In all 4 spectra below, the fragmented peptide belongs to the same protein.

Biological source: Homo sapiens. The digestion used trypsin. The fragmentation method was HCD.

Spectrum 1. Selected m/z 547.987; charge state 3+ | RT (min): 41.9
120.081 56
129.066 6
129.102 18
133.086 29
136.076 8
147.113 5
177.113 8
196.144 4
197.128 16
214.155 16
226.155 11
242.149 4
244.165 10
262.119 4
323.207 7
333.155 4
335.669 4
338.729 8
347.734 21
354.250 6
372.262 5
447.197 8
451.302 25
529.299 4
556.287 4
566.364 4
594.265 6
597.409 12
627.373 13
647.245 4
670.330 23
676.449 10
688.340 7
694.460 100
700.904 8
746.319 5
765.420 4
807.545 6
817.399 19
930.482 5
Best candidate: QIFGQNFIPPKKPK
Chance of being right: 99%
Not ruled out: none
Matched peaks: immonium F (120.081) | y1-H2O (129.102) | y1 (147.113) | a2 (214.155) | y2-H2O (226.155) | b2 (242.149) | y2 (244.165) | int(NF) (262.119) | int(PPK) (323.207) | int(FGQ) (333.155) | y6 2+ (347.734) | y3-H2O (354.250) | y3 (372.262) | int(FGQN) (447.197) | int(PPKK) (451.302) | b5-H2O (556.287) | y5 (597.409) | y11 2+ (627.373) | b6-H2O (670.330) | b6 (688.340) | y6 (694.460) | y12 2+ (700.904) | y7 (807.545) | b7-H2O (817.399) | b8-H2O (930.482)

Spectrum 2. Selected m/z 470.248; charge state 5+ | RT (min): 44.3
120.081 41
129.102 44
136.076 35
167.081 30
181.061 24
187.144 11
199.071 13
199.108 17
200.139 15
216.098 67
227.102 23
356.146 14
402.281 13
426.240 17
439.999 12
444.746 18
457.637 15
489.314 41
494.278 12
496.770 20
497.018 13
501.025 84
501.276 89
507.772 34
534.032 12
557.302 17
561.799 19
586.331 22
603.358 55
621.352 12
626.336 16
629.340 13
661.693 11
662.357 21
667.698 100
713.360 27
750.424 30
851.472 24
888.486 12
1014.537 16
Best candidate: SQMPEEKLYKVYTFNSVRK
Chance of being right: 99%
Not ruled out: none
Matched peaks: immonium F (120.081) | y1-H2O (129.102) | immonium Y (136.076) | b2-NH3 (199.071) | int(PE-CO) (199.108) | b2 (216.098) | int(PE) (227.102) | int(PEE) (356.146) | y3 (402.281) | y7 2+ (426.240) | y4 (489.314) | y8 2+ (507.772) | y9 2+ (557.302) | y5-NH3 (586.331) | y5 (603.358) | y10 2+ (621.352) | y16 3+ (667.698) | y6 (750.424) | y7 (851.472) | y8 (1014.537)

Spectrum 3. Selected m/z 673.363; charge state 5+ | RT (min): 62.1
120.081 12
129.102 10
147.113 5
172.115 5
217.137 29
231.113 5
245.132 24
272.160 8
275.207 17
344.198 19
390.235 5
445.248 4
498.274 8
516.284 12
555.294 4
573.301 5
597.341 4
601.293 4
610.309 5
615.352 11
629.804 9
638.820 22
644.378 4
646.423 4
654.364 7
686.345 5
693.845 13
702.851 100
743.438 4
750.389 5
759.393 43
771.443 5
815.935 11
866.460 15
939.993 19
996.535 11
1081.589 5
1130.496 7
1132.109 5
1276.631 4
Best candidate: MLVTAVGVNSQTGIIFTLLGAGGEEEEKKDKK
Chance of being right: 99%
Not ruled out: none
Matched peaks: immonium F (120.081) | y1-H2O (129.102) | y1 (147.113) | a2 (217.137) | b2 (245.132) | int(VTA) (272.160) | y2 (275.207) | b3 (344.198) | y3 (390.235) | b4 (445.248) | b5-H2O (498.274) | b5 (516.284) | b6-H2O (597.341) | y10 2+ (610.309) | b6 (615.352) | y11 2+ (638.820) | y5 (646.423) | b7-H2O (654.364) | y13-H2O 2+ (693.845) | y13 2+ (702.851) | y14-H2O 2+ (750.389) | y14 2+ (759.393) | b8 (771.443) | y15 2+ (815.935) | y16 2+ (866.460) | y17 2+ (939.993) | y18 2+ (996.535) | y20 2+ (1081.589) | y21 2+ (1132.109) | y11 (1276.631)

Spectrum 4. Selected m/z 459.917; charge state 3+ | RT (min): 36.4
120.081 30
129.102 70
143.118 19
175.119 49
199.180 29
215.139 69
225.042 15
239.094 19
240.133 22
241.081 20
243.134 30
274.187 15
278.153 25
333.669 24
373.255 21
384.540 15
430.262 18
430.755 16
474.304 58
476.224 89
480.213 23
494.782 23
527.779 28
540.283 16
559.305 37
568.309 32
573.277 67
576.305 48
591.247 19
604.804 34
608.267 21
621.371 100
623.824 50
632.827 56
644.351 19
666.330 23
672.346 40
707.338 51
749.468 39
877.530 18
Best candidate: IEQ[Deamidated]EQKFTVVR
Chance of being right: 90%
Not ruled out: IEQEQ[Deamidated]KFTVVR, 5%
Matched peaks for the first candidate: immonium F (120.081) | y1 (175.119) | a2 (215.139) | b2 (243.134) | y2 (274.187) | y3 (373.255) | y7-H2O 2+ (430.262) | y7-NH3 2+ (430.755) | y4 (474.304) | y8-H2O 2+ (494.782) | y9-H2O 2+ (559.305) | y9 2+ (568.309) | y5 (621.371) | y10-H2O 2+ (623.824) | y10 2+ (632.827) | y6 (749.468) | y7 (877.530)

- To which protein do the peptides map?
  Plasma membrane calcium-transporting ATPase 2 (ATP2B2, Q01814).

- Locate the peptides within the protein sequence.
  QIFGQNFIPPKKPK (80-93), IEQEQKFTVVR (186-196), MLVTAVGVNSQTGIIFTLLGAGGEEEEKKDKK (271-302), SQMPEEKLYKVYTFNSVRK (589-607).

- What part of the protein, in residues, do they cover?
  Out of 1243 residues, 76; that is 6%.